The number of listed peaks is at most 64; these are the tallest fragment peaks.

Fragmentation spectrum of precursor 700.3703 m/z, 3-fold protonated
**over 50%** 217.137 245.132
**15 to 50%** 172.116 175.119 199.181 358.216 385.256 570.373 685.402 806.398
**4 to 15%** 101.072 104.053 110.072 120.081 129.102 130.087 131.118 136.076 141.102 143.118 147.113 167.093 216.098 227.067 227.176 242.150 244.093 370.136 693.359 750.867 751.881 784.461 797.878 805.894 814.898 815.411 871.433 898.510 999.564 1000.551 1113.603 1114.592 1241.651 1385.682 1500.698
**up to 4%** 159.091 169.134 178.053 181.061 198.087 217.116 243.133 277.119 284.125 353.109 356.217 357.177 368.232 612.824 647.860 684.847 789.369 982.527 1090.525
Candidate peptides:
1. MILIQDGSQNTNVDK[+57.0215]PLR: 0.90
Chemical formula: C88H151N27O30S
Theoretical neutral mass: 2098.0841 Da
Precursor mass error: +2.4 ppm
Intensity explained: 74%
Neutral mass: 2098.089 Da
Order not shown by the fragments: M1-I2, G7-S8, P16-L17
Peaks accounted for: 101.072 [imm. Q] | 104.053 [imm. M] | 175.119 [y1] | 198.087 [int. SQ-18] | 199.181 [int. IL-28] | 216.098 [int. SQ] | 217.137 [a2] | 227.176 [int. IL] | 242.150 [int. IQ] | 244.093 [int. QD] | 245.132 [b2] | 357.177 [int. IQD] | 358.216 [b3] | 368.232 [y3-17] | 385.256 [y3] | 570.373 [y4] | 612.824 [y10-17^2] | 684.847 [y12-17^2] | 685.402 [y5] | 693.359 [y12^2] | 750.867 [y13^2] | 784.461 [y6] | 805.894 [y14-18^2] | 806.398 [y14-17^2] | 814.898 [y14^2] | 871.433 [y15^2] | 898.510 [y7] | 982.527 [y8-17] | 999.564 [y8] | 1113.603 [y9] | 1241.651 [y10]

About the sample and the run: Organisms in this study: Escherichia coli and Homo sapiens. Sample details: strain: HEK-293; material: cells; method: Q Exactive, data-dependent HCD, unlabeled. Digestion enzyme: trypsin. Spectra were acquired by HCD fragmentation.